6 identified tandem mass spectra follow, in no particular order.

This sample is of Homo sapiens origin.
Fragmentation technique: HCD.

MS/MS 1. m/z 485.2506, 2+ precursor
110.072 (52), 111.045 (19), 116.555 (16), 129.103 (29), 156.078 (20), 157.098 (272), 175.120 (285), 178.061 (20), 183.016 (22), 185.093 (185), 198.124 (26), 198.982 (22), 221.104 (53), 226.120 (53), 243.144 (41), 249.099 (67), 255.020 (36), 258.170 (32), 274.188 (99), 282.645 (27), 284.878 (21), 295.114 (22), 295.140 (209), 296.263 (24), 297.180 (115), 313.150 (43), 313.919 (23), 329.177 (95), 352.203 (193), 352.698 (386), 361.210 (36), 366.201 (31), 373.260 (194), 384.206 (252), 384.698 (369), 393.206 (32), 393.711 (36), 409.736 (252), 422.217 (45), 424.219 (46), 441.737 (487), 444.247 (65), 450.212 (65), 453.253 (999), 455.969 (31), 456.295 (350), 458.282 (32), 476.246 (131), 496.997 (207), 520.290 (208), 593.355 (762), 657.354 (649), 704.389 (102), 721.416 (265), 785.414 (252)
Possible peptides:
1. SPQHM[Oxidation]VVR (0.99)
Annotated peaks:
110.072 52 H immonium
111.045 19 unknown
116.555 16 unknown
129.103 29 unknown
156.078 20 unknown
157.098 272 a2
175.120 285 y1
178.061 20 unknown
183.016 22 unknown
185.093 185 b2
198.124 26 int PQ-28
198.982 22 unknown
221.104 53 unknown
226.120 53 int PQ
243.144 41 unknown
249.099 67 unknown
255.020 36 unknown
258.170 32 unknown
274.188 99 y2
282.645 27 unknown
284.878 21 unknown
295.114 22 unknown
295.140 209 b3-18
296.263 24 unknown
297.180 115 y5-64^2
313.150 43 b3
313.919 23 unknown
329.177 95 y5^2
352.203 193 unknown
352.698 386 unknown
361.210 36 y6-64^2
366.201 31 unknown
373.260 194 y3
384.206 252 unknown
384.698 369 y6-17^2
393.206 32 y6^2
393.711 36 unknown
409.736 252 y7-64^2
422.217 45 a4
424.219 46 unknown
441.737 487 y7^2
444.247 65 unknown
450.212 65 b4
453.253 999 parent-64^2
455.969 31 unknown
456.295 350 y4-64
458.282 32 unknown
476.246 131 parent-18^2
496.997 207 unknown
520.290 208 y4
593.355 762 y5-64
657.354 649 y5
704.389 102 unknown
721.416 265 y6-64
785.414 252 y6

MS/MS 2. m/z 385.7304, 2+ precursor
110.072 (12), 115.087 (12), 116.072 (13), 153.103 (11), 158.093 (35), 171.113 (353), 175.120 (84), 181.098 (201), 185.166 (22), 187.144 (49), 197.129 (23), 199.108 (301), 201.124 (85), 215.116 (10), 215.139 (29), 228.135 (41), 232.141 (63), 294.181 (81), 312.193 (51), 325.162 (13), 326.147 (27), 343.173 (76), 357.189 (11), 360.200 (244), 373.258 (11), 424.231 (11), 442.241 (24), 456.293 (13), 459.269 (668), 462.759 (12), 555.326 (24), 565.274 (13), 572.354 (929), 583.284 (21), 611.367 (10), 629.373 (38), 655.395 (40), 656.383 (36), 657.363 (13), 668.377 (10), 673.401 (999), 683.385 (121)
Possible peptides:
1. PTIVQGR (0.99)
Annotated peaks:
110.072 12 unknown
115.087 12 unknown
116.072 13 unknown
153.103 11 unknown
158.093 35 y1-17
171.113 353 a2
175.120 84 y1
181.098 201 b2-18
185.166 22 unknown
187.144 49 int TI-28
197.129 23 int TI-18
199.108 301 b2
201.124 85 unknown
215.116 10 y2-17
215.139 29 int TI
228.135 41 int VQ
232.141 63 y2
294.181 81 b3-18
312.193 51 b3
325.162 13 unknown
326.147 27 unknown
343.173 76 y3-17
357.189 11 unknown
360.200 244 y3
373.258 11 unknown
424.231 11 unknown
442.241 24 y4-17
456.293 13 unknown
459.269 668 y4
462.759 12 unknown
555.326 24 y5-17
565.274 13 unknown
572.354 929 y5
583.284 21 unknown
611.367 10 unknown
629.373 38 unknown
655.395 40 y6-18
656.383 36 unknown
657.363 13 unknown
668.377 10 unknown
673.401 999 y6
683.385 121 unknown

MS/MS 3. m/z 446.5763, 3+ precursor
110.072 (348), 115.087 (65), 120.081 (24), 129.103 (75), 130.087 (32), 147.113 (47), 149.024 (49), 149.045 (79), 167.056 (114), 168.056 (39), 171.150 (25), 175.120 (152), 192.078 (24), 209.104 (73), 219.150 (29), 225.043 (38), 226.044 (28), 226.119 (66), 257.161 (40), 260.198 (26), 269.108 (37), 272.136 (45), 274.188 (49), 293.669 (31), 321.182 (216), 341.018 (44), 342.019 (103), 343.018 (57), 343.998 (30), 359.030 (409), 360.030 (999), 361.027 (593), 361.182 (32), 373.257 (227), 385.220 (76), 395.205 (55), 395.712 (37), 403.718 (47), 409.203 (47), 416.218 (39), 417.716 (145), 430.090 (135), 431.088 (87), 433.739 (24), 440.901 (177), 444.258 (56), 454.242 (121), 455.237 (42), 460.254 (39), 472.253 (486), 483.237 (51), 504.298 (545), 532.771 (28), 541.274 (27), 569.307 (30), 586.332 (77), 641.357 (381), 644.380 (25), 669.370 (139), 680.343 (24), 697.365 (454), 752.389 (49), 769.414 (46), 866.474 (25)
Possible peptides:
1. RDLSPQHMVVR (0.99)
Annotated peaks:
110.072 348 H immonium
115.087 65 unknown
120.081 24 unknown
129.103 75 unknown
130.087 32 unknown
147.113 47 unknown
149.024 49 unknown
149.045 79 unknown
167.056 114 unknown
168.056 39 unknown
171.150 25 unknown
175.120 152 y1
192.078 24 unknown
209.104 73 unknown
219.150 29 unknown
225.043 38 unknown
226.044 28 unknown
226.119 66 int PQ
257.161 40 y2-17
260.198 26 unknown
269.108 37 int HM
272.136 45 b2
274.188 49 y2
293.669 31 unknown
321.182 216 y5^2
341.018 44 unknown
342.019 103 unknown
343.018 57 unknown
343.998 30 unknown
359.030 409 unknown
360.030 999 unknown
361.027 593 unknown
361.182 32 unknown
373.257 227 y3
385.220 76 b3
395.205 55 unknown
395.712 37 unknown
403.718 47 unknown
409.203 47 b7-17^2
416.218 39 unknown
417.716 145 b7^2
430.090 135 unknown
431.088 87 unknown
433.739 24 y7^2
440.901 177 parent-17^3
444.258 56 a4
454.242 121 b4-18
455.237 42 unknown
460.254 39 unknown
472.253 486 b4
483.237 51 b8^2
504.298 545 y4
532.771 28 b9^2
541.274 27 unknown
569.307 30 b5
586.332 77 unknown
641.357 381 y5
644.380 25 unknown
669.370 139 a6
680.343 24 b6-17
697.365 454 b6
752.389 49 y6-17
769.414 46 y6
866.474 25 y7

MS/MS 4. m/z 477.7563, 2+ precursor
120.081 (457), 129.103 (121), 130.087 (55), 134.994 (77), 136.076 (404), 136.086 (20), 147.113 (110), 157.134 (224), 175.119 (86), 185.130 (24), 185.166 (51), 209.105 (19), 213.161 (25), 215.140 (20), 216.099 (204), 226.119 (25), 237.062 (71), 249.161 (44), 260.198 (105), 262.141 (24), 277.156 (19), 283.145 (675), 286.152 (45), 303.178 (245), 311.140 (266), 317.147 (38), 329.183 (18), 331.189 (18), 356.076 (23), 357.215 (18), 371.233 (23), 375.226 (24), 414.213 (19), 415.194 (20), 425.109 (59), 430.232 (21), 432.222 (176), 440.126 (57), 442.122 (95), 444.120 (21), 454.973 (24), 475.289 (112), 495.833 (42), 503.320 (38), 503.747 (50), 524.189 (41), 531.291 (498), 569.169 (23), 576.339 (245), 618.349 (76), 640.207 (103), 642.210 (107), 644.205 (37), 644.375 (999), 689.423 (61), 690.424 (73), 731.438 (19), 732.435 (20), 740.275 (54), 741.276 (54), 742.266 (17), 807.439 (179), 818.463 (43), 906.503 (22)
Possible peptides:
1. FYIVEQR (0.99)
Annotated peaks:
120.081 457 F immonium
129.103 121 unknown
130.087 55 unknown
134.994 77 unknown
136.076 404 Y immonium
136.086 20 unknown
147.113 110 unknown
157.134 224 unknown
175.119 86 y1
185.130 24 unknown
185.166 51 int IV-28
209.105 19 unknown
213.161 25 int IV
215.140 20 unknown
216.099 204 unknown
226.119 25 unknown
237.062 71 unknown
249.161 44 int YI-28
260.198 105 unknown
262.141 24 unknown
277.156 19 int YI
283.145 675 a2
286.152 45 y2-17
303.178 245 y2
311.140 266 b2
317.147 38 unknown
329.183 18 unknown
331.189 18 unknown
356.076 23 unknown
357.215 18 unknown
371.233 23 unknown
375.226 24 unknown
414.213 19 y3-18
415.194 20 y3-17
425.109 59 unknown
430.232 21 unknown
432.222 176 y3
440.126 57 unknown
442.122 95 unknown
444.120 21 unknown
454.973 24 unknown
475.289 112 unknown
495.833 42 unknown
503.320 38 unknown
503.747 50 unknown
524.189 41 unknown
531.291 498 y4
569.169 23 unknown
576.339 245 unknown
618.349 76 unknown
640.207 103 unknown
642.210 107 unknown
644.205 37 unknown
644.375 999 y5
689.423 61 unknown
690.424 73 unknown
731.438 19 unknown
732.435 20 unknown
740.275 54 unknown
741.276 54 unknown
742.266 17 unknown
807.439 179 y6
818.463 43 unknown
906.503 22 unknown

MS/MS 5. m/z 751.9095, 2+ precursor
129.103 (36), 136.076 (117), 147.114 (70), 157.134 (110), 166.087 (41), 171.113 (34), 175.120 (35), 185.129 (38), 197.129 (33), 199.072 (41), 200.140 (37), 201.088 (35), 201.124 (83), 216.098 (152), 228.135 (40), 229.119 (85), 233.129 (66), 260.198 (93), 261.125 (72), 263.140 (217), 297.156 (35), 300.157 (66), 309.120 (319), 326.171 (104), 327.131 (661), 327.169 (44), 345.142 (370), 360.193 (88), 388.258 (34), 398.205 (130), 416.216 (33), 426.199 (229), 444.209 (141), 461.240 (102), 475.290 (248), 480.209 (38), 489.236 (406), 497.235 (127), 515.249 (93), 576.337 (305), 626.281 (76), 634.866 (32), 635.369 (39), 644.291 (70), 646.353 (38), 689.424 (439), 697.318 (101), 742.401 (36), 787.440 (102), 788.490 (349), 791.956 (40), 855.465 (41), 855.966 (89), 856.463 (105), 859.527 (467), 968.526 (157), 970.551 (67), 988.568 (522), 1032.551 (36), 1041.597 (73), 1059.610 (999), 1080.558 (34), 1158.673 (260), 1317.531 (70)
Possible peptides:
1. Q[Deamidated]SQVAEAVLTSQLK (0.95)
Annotated peaks:
129.103 36 y1-18
136.076 117 unknown
147.114 70 y1
157.134 110 unknown
166.087 41 unknown
171.113 34 int VA
175.120 35 unknown
185.129 38 unknown
197.129 33 unknown
199.072 41 b2-18
200.140 37 int QV-28
201.088 35 int AE
201.124 83 unknown
216.098 152 int SQ
228.135 40 int QV
229.119 85 unknown
233.129 66 unknown
260.198 93 y2
261.125 72 unknown
263.140 217 unknown
297.156 35 unknown
300.157 66 int VAE
309.120 319 unknown
326.171 104 unknown
327.131 661 b3-18
327.169 44 unknown
345.142 370 b3
360.193 88 unknown
388.258 34 y3
398.205 130 unknown
416.216 33 a4
426.199 229 b4-18
444.209 141 b4
461.240 102 unknown
475.290 248 y4
480.209 38 unknown
489.236 406 unknown
497.235 127 b5-18
515.249 93 b5
576.337 305 y5
626.281 76 b6-18
634.866 32 y12-18^2
635.369 39 y12-18^2 M+1
644.291 70 b6
646.353 38 unknown
689.424 439 y6
697.318 101 b7-18
742.401 36 unknown
787.440 102 unknown
788.490 349 y7
791.956 40 unknown
855.465 41 unknown
855.966 89 unknown
856.463 105 unknown
859.527 467 y8
968.526 157 unknown
970.551 67 y9-18
988.568 522 y9
1032.551 36 unknown
1041.597 73 y10-18
1059.610 999 y10
1080.558 34 unknown
1158.673 260 y11
1317.531 70 unknown

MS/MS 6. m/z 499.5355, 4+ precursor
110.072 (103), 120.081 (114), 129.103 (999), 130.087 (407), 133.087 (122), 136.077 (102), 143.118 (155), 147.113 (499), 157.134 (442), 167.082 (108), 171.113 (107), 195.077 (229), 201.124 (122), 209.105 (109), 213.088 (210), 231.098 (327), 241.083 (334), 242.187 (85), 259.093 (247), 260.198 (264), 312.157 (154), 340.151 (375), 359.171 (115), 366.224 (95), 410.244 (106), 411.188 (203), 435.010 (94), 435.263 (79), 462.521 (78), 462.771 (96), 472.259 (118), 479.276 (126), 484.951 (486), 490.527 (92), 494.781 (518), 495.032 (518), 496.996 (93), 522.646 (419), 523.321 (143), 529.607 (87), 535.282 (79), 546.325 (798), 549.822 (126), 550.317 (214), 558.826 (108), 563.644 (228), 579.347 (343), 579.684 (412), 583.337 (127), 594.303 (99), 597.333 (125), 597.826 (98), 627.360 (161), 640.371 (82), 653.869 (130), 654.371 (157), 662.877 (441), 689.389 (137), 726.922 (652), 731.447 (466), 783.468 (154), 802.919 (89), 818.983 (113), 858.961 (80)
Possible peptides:
1. LTSQLKAHQEKPNFIIK (0.90)
Annotated peaks:
110.072 103 H immonium
120.081 114 F immonium
129.103 999 y1-18
130.087 407 y1-17
133.087 122 unknown
136.077 102 unknown
143.118 155 unknown
147.113 499 y1
157.134 442 unknown
167.082 108 unknown
171.113 107 unknown
195.077 229 unknown
201.124 122 unknown
209.105 109 unknown
213.088 210 unknown
231.098 327 unknown
241.083 334 unknown
242.187 85 y2-18
259.093 247 unknown
260.198 264 y2
312.157 154 unknown
340.151 375 unknown
359.171 115 int PNF
366.224 95 y6^2
410.244 106 unknown
411.188 203 unknown
435.010 94 unknown
435.263 79 unknown
462.521 78 unknown
462.771 96 unknown
472.259 118 int PNFI
479.276 126 unknown
484.951 486 y12^3
490.527 92 unknown
494.781 518 unknown
495.032 518 unknown
496.996 93 unknown
522.646 419 y13^3
523.321 143 unknown
529.607 87 unknown
535.282 79 unknown
546.325 798 unknown
549.822 126 y9-18^2
550.317 214 y9-17^2
558.826 108 y9^2
563.644 228 unknown
579.347 343 unknown
579.684 412 unknown
583.337 127 unknown
594.303 99 unknown
597.333 125 unknown
597.826 98 unknown
627.360 161 y10^2
640.371 82 unknown
653.869 130 y11-18^2
654.371 157 y11-18^2 M+1
662.877 441 y11^2
689.389 137 unknown
726.922 652 y12^2
731.447 466 y6
783.468 154 y13^2
802.919 89 unknown
818.983 113 unknown
858.961 80 unknown